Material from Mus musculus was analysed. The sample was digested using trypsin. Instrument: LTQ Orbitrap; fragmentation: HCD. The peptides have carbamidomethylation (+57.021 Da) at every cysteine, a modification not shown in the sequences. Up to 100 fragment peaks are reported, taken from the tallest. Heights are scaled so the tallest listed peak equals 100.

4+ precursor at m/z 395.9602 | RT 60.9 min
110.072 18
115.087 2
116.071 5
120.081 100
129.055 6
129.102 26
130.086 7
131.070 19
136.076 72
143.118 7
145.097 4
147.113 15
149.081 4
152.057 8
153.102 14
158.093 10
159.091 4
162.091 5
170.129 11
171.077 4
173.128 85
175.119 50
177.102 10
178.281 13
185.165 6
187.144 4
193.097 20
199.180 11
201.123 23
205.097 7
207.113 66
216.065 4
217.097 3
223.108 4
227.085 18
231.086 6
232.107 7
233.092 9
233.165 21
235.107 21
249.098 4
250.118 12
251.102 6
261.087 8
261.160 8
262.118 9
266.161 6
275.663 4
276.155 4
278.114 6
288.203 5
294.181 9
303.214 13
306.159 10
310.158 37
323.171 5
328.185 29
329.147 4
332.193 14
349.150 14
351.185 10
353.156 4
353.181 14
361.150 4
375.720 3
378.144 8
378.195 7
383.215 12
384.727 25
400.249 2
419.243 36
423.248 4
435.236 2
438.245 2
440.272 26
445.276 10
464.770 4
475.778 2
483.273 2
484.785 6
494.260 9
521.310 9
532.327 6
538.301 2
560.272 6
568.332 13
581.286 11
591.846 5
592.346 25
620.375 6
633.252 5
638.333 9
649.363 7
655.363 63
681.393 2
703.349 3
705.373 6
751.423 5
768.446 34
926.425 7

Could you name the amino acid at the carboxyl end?
Arginine, symbol R.

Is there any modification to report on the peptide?
The answer is no.

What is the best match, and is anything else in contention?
{"SFNYTSLLSQHKR": "confident, 99%"}

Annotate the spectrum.
120.08 (imm F), 173.13 (internal-SL-CO), 136.08 (imm Y), 207.11 (a2), 655.36 (y5), 175.12 (y1), 768.45 (y6), 328.19 (y5 2+), 440.27 (y3), 384.73 (y6 2+), 201.12 (internal-SL), 235.11 (b2), 110.07 (imm H), 349.15 (b3), 303.21 (y2), 568.33 (y4), 250.12 (internal-NY-CO), 158.09 (y1-NH3), 262.12 (internal-FN), 638.33 (y5-NH3), 278.11 (internal-NY), 484.79 (y8 2+), 266.16 (internal-HK), 751.42 (y6-NH3), 276.16 (y4-NH3 2+), 423.25 (y3-NH3), 353.16 (internal-SQH), 217.10 (b2-H2O), 375.72 (y6-H2O 2+), 475.78 (y8-H2O 2+)

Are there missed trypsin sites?
Cleavage was missed after K12, for a total of 1.

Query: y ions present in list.
y1, y2, y3, y4, y5, y6 and y8.